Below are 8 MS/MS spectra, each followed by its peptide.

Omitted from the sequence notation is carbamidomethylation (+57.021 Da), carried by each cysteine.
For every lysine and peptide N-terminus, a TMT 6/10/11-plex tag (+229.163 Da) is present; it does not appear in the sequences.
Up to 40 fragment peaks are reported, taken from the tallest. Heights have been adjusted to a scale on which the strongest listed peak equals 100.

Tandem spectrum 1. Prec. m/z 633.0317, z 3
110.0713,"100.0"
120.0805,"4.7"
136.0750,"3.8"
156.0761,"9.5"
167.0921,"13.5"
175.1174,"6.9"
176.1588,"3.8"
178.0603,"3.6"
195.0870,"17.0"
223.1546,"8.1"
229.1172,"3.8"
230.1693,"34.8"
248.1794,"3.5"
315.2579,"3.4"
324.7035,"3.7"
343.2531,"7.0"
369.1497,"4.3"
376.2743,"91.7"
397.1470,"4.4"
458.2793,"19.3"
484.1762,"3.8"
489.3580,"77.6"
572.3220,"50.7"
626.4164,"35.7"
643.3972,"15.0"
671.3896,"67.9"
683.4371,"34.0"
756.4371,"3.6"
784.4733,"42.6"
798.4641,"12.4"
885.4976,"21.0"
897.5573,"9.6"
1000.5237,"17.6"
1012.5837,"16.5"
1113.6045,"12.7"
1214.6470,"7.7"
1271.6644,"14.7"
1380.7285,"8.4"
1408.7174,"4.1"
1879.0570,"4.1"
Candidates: {"LDNVLLDSDGHIK": 0.99}
Monoisotopic mass: 1896.0722 Da
Share of listed intensity explained: 92%
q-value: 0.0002
Order not fixed by the main ion series: none
Fragment annotation:
110.0713,"100.0" imm(H)
120.0805,"4.7" ?
136.0750,"3.8" ?
156.0761,"9.5" ?
167.0921,"13.5" int GH-CO
175.1174,"6.9" ?
176.1588,"3.8" ?
178.0603,"3.6" ?
195.0870,"17.0" int GH
223.1546,"8.1" ?
229.1172,"3.8" int LD
230.1693,"34.8" tag ion
248.1794,"3.5" ?
315.2579,"3.4" a1
324.7035,"3.7" ?
343.2531,"7.0" b1
369.1497,"4.3" ?
376.2743,"91.7" y1
397.1470,"4.4" int SDGH
458.2793,"19.3" b2
484.1762,"3.8" ?
489.3580,"77.6" y2
572.3220,"50.7" b3
626.4164,"35.7" y3
643.3972,"15.0" a4
671.3896,"67.9" b4
683.4371,"34.0" y4
756.4371,"3.6" ?
784.4733,"42.6" b5
798.4641,"12.4" y5
885.4976,"21.0" y6
897.5573,"9.6" b6
1000.5237,"17.6" y7
1012.5837,"16.5" b7
1113.6045,"12.7" y8
1214.6470,"7.7" b9
1271.6644,"14.7" b10
1380.7285,"8.4" a11
1408.7174,"4.1" b11
1879.0570,"4.1" ?

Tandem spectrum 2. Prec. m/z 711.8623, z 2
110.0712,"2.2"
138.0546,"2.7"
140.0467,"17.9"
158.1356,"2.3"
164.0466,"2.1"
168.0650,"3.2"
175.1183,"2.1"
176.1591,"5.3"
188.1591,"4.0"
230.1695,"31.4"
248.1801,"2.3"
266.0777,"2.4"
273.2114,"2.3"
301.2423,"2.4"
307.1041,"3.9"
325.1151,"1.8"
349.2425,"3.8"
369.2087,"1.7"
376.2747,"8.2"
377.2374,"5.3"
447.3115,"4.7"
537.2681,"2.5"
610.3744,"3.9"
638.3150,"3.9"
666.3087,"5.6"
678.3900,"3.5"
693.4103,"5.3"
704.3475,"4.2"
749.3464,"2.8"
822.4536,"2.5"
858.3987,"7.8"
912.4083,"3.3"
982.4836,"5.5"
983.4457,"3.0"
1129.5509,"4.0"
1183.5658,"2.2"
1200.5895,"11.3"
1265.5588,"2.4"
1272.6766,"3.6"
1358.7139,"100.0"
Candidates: {"FCEM[+15.9949]YAK": 0.90}
Monoisotopic mass: 1421.7089 Da
Share of listed intensity explained: 32%
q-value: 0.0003
Order not fixed by the main ion series: none
Fragment annotation:
110.0712,"2.2" ?
138.0546,"2.7" ?
140.0467,"17.9" ?
158.1356,"2.3" ?
164.0466,"2.1" ?
168.0650,"3.2" ?
175.1183,"2.1" ?
176.1591,"5.3" ?
188.1591,"4.0" ?
230.1695,"31.4" tag ion
248.1801,"2.3" ?
266.0777,"2.4" ?
273.2114,"2.3" ?
301.2423,"2.4" ?
307.1041,"3.9" ?
325.1151,"1.8" ?
349.2425,"3.8" a1
369.2087,"1.7" ?
376.2747,"8.2" y1
377.2374,"5.3" b1
447.3115,"4.7" y2
537.2681,"2.5" b2
610.3744,"3.9" y3
638.3150,"3.9" a3
666.3087,"5.6" b3
678.3900,"3.5" ?
693.4103,"5.3" y4-CH4SO
704.3475,"4.2" ?
749.3464,"2.8" b4-CH4SO
822.4536,"2.5" y5-CH4SO
858.3987,"7.8" ?
912.4083,"3.3" b5-CH4SO
982.4836,"5.5" y6-CH4SO
983.4457,"3.0" b6-CH4SO
1129.5509,"4.0" ?
1183.5658,"2.2" ?
1200.5895,"11.3" ?
1265.5588,"2.4" ?
1272.6766,"3.6" ?
1358.7139,"100.0" ?

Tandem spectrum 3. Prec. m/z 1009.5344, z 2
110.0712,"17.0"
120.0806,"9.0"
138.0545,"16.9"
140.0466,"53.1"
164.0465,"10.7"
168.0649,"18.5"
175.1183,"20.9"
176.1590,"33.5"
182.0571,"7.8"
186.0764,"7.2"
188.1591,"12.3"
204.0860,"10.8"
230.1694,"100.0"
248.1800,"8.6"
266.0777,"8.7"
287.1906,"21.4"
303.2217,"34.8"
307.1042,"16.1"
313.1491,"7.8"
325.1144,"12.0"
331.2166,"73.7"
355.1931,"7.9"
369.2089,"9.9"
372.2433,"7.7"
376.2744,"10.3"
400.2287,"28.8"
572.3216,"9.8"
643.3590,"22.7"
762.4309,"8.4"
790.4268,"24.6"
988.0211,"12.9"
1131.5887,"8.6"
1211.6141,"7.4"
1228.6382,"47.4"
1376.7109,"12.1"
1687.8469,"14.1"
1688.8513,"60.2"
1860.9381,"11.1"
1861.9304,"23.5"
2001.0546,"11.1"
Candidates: {"TPGSAFPPAQNLNTAFR": 0.90}
Monoisotopic mass: 2017.0584 Da
Share of listed intensity explained: 46%
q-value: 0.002
From protein: FACT complex subunit (NEMVEDRAFT_v1g247576, A7SV15)
Order not fixed by the main ion series: P2-S4, P8-F16
Fragment annotation:
110.0712,"17.0" ?
120.0806,"9.0" imm(F)
138.0545,"16.9" ?
140.0466,"53.1" ?
164.0465,"10.7" ?
168.0649,"18.5" ?
175.1183,"20.9" y1
176.1590,"33.5" ?
182.0571,"7.8" ?
186.0764,"7.2" ?
188.1591,"12.3" ?
204.0860,"10.8" ?
230.1694,"100.0" tag ion
248.1800,"8.6" ?
266.0777,"8.7" ?
287.1906,"21.4" ?
303.2217,"34.8" a1
307.1042,"16.1" ?
313.1491,"7.8" int PGSA
325.1144,"12.0" ?
331.2166,"73.7" b1
355.1931,"7.9" ?
369.2089,"9.9" ?
372.2433,"7.7" ?
376.2744,"10.3" ?
400.2287,"28.8" ?
572.3216,"9.8" b4
643.3590,"22.7" b5
762.4309,"8.4" a6
790.4268,"24.6" b6
988.0211,"12.9" ?
1131.5887,"8.6" y10
1211.6141,"7.4" y11-NH3
1228.6382,"47.4" y11
1376.7109,"12.1" ?
1687.8469,"14.1" y16
1688.8513,"60.2" ?
1860.9381,"11.1" ?
1861.9304,"23.5" ?
2001.0546,"11.1" ?

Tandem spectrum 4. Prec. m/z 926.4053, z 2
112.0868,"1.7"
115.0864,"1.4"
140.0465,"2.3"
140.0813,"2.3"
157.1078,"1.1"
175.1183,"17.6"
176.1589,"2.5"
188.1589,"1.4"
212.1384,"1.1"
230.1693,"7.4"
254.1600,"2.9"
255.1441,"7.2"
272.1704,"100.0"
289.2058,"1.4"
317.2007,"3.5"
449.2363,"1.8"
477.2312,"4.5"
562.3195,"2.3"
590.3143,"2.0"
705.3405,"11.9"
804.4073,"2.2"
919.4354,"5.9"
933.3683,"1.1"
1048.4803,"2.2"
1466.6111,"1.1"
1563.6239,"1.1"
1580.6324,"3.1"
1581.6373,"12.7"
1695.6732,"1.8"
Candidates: {"SCIDVDECQEDPR": 0.99}
Monoisotopic mass: 1850.7978 Da
Share of listed intensity explained: 87%
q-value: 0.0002
From protein: EGF-like domain-containing protein (NEMVEDRAFT_v1g22881, A7SBY9)
Order not fixed by the main ion series: C8-D11
Fragment annotation:
112.0868,"1.7" imm(R-NH3)
115.0864,"1.4" ?
140.0465,"2.3" ?
140.0813,"2.3" ?
157.1078,"1.1" y1-H2O
175.1183,"17.6" y1
176.1589,"2.5" ?
188.1589,"1.4" ?
212.1384,"1.1" ?
230.1693,"7.4" tag ion
254.1600,"2.9" y2-H2O
255.1441,"7.2" y2-NH3
272.1704,"100.0" y2
289.2058,"1.4" a1
317.2007,"3.5" b1
449.2363,"1.8" a2
477.2312,"4.5" b2
562.3195,"2.3" a3
590.3143,"2.0" b3
705.3405,"11.9" b4
804.4073,"2.2" b5
919.4354,"5.9" b6
933.3683,"1.1" y7
1048.4803,"2.2" b7
1466.6111,"1.1" ?
1563.6239,"1.1" ?
1580.6324,"3.1" b11
1581.6373,"12.7" ?
1695.6732,"1.8" ?

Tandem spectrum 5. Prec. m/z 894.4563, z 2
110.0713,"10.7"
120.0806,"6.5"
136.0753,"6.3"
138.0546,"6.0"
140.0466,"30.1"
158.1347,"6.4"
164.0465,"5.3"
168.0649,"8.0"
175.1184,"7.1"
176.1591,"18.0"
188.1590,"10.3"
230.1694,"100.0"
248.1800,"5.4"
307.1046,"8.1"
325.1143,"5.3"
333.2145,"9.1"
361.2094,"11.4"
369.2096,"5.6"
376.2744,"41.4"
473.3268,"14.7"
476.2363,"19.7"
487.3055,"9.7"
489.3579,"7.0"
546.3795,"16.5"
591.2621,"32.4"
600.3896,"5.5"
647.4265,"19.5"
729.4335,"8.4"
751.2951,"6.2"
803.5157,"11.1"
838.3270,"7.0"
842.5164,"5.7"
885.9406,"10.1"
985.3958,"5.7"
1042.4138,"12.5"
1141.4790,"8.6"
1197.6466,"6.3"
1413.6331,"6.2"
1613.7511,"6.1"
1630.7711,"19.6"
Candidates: {"MDDCSFGVTGLK": 0.99}
Monoisotopic mass: 1786.8999 Da
Share of listed intensity explained: 61%
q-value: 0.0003
Order not fixed by the main ion series: none
Fragment annotation:
110.0713,"10.7" ?
120.0806,"6.5" imm(F)
136.0753,"6.3" ?
138.0546,"6.0" ?
140.0466,"30.1" ?
158.1347,"6.4" ?
164.0465,"5.3" ?
168.0649,"8.0" ?
175.1184,"7.1" ?
176.1591,"18.0" ?
188.1590,"10.3" ?
230.1694,"100.0" tag ion
248.1800,"5.4" ?
307.1046,"8.1" ?
325.1143,"5.3" ?
333.2145,"9.1" a1
361.2094,"11.4" b1
369.2096,"5.6" ?
376.2744,"41.4" y1
473.3268,"14.7" ?
476.2363,"19.7" b2
487.3055,"9.7" ?
489.3579,"7.0" y2
546.3795,"16.5" y3
591.2621,"32.4" b3
600.3896,"5.5" ?
647.4265,"19.5" y4
729.4335,"8.4" ?
751.2951,"6.2" b4
803.5157,"11.1" y6
838.3270,"7.0" b5
842.5164,"5.7" ?
885.9406,"10.1" p-NH3++
985.3958,"5.7" b6
1042.4138,"12.5" b7
1141.4790,"8.6" b8
1197.6466,"6.3" y9
1413.6331,"6.2" ?
1613.7511,"6.1" ?
1630.7711,"19.6" ?

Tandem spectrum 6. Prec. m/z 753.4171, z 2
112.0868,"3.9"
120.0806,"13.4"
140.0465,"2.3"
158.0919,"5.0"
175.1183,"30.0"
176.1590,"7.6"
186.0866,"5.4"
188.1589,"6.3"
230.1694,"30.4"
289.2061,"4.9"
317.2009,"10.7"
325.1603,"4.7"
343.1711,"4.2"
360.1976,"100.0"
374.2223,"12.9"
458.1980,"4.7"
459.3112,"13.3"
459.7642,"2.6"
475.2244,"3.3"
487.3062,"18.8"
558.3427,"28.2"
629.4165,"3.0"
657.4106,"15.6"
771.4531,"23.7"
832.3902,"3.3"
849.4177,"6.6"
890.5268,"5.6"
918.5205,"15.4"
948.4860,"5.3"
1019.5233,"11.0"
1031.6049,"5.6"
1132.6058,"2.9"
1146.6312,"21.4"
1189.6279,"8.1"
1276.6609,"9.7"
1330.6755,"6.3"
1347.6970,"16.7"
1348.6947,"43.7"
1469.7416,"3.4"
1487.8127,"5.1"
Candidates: {"SGIAVNFIDGQR": 0.99}
Monoisotopic mass: 1504.8201 Da
Share of listed intensity explained: 79%
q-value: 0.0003
From protein: RNA helicase (NEMVEDRAFT_v1g89179, A7RPJ2)
Order not fixed by the main ion series: G10-Q11
Fragment annotation:
112.0868,"3.9" imm(R-NH3)
120.0806,"13.4" imm(F)
140.0465,"2.3" ?
158.0919,"5.0" y1-NH3
175.1183,"30.0" y1
176.1590,"7.6" ?
186.0866,"5.4" int GQ
188.1589,"6.3" ?
230.1694,"30.4" tag ion
289.2061,"4.9" a1
317.2009,"10.7" b1
325.1603,"4.7" ?
343.1711,"4.2" y3-NH3
360.1976,"100.0" y3
374.2223,"12.9" b2
458.1980,"4.7" y4-NH3
459.3112,"13.3" a3
459.7642,"2.6" ?
475.2244,"3.3" y4
487.3062,"18.8" b3
558.3427,"28.2" b4
629.4165,"3.0" a5
657.4106,"15.6" b5
771.4531,"23.7" b6
832.3902,"3.3" y7-NH3
849.4177,"6.6" y7
890.5268,"5.6" a7
918.5205,"15.4" b7
948.4860,"5.3" y8
1019.5233,"11.0" y9
1031.6049,"5.6" b8
1132.6058,"2.9" y10
1146.6312,"21.4" b9
1189.6279,"8.1" y11
1276.6609,"9.7" ?
1330.6755,"6.3" ?
1347.6970,"16.7" ?
1348.6947,"43.7" ?
1469.7416,"3.4" ?
1487.8127,"5.1" ?

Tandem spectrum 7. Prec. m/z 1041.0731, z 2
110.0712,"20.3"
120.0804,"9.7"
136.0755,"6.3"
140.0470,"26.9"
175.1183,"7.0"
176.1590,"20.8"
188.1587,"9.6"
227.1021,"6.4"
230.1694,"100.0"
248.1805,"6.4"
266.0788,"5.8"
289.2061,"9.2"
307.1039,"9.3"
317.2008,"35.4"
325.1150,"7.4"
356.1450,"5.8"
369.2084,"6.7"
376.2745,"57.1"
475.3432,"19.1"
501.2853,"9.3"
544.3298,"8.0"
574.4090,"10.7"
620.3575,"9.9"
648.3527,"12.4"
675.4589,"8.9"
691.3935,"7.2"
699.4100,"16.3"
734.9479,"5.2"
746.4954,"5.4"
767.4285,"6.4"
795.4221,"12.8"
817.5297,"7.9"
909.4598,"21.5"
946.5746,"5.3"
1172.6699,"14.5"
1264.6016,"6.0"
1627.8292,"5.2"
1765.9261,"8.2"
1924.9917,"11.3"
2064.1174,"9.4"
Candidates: {"SPSFFNPEEAATVVK": 0.99}
Monoisotopic mass: 2080.1247 Da
Share of listed intensity explained: 65%
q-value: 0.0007
From protein: RNA helicase (NEMVEDRAFT_v1g191975, A7SP82)
Order not fixed by the main ion series: P2-S3, P7-E8
Fragment annotation:
110.0712,"20.3" ?
120.0804,"9.7" imm(F)
136.0755,"6.3" ?
140.0470,"26.9" ?
175.1183,"7.0" ?
176.1590,"20.8" ?
188.1587,"9.6" ?
227.1021,"6.4" int PE
230.1694,"100.0" tag ion
248.1805,"6.4" ?
266.0788,"5.8" ?
289.2061,"9.2" a1
307.1039,"9.3" ?
317.2008,"35.4" b1
325.1150,"7.4" ?
356.1450,"5.8" int PEE
369.2084,"6.7" ?
376.2745,"57.1" y1
475.3432,"19.1" y2
501.2853,"9.3" b3
544.3298,"8.0" ?
574.4090,"10.7" y3
620.3575,"9.9" a4
648.3527,"12.4" b4
675.4589,"8.9" y4
691.3935,"7.2" ?
699.4100,"16.3" ?
734.9479,"5.2" ?
746.4954,"5.4" y5
767.4285,"6.4" a5
795.4221,"12.8" b5
817.5297,"7.9" y6
909.4598,"21.5" b6
946.5746,"5.3" y7
1172.6699,"14.5" y9
1264.6016,"6.0" b9
1627.8292,"5.2" ?
1765.9261,"8.2" ?
1924.9917,"11.3" ?
2064.1174,"9.4" ?

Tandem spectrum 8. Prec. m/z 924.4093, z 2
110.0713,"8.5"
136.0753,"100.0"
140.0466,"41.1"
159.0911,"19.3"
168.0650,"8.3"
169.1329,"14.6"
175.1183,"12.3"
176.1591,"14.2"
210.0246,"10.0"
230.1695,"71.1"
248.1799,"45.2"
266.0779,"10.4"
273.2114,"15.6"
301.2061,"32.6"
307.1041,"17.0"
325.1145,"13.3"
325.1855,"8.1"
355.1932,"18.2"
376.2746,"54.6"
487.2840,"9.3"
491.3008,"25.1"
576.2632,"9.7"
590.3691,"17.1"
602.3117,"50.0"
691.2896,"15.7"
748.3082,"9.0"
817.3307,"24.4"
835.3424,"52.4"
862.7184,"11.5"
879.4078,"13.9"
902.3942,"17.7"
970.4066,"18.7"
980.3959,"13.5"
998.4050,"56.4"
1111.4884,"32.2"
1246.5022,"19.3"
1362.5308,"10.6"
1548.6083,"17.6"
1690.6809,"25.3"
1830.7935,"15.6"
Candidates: {"AWDYNGYGNWCGR": 0.90}
Monoisotopic mass: 1846.8048 Da
Share of listed intensity explained: 34%
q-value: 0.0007
From protein: Phospholipase A2-like central domain-containing protein (NEMVEDRAFT_v1g29089, A7RYD8)
Order not fixed by the main ion series: Y4-G12
Fragment annotation:
110.0713,"8.5" ?
136.0753,"100.0" imm(Y)
140.0466,"41.1" ?
159.0911,"19.3" imm(W)
168.0650,"8.3" ?
169.1329,"14.6" ?
175.1183,"12.3" y1
176.1591,"14.2" ?
210.0246,"10.0" ?
230.1695,"71.1" tag ion
248.1799,"45.2" ?
266.0779,"10.4" ?
273.2114,"15.6" a1
301.2061,"32.6" b1
307.1041,"17.0" ?
325.1145,"13.3" ?
325.1855,"8.1" ?
355.1932,"18.2" ?
376.2746,"54.6" ?
487.2840,"9.3" b2
491.3008,"25.1" ?
576.2632,"9.7" ?
590.3691,"17.1" ?
602.3117,"50.0" b3
691.2896,"15.7" ?
748.3082,"9.0" ?
817.3307,"24.4" ?
835.3424,"52.4" ?
862.7184,"11.5" ?
879.4078,"13.9" ?
902.3942,"17.7" ?
970.4066,"18.7" ?
980.3959,"13.5" ?
998.4050,"56.4" ?
1111.4884,"32.2" ?
1246.5022,"19.3" y10
1362.5308,"10.6" ?
1548.6083,"17.6" ?
1690.6809,"25.3" ?
1830.7935,"15.6" ?

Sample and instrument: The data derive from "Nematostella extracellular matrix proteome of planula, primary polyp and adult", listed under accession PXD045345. In terms of species, the sample is from Nematostella vectensis. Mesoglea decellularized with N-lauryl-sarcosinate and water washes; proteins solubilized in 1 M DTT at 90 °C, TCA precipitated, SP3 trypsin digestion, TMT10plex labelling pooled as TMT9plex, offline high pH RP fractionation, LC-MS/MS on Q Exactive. Proteins were subjected to digestion with trypsin. Note that the instrument was Q Exactive.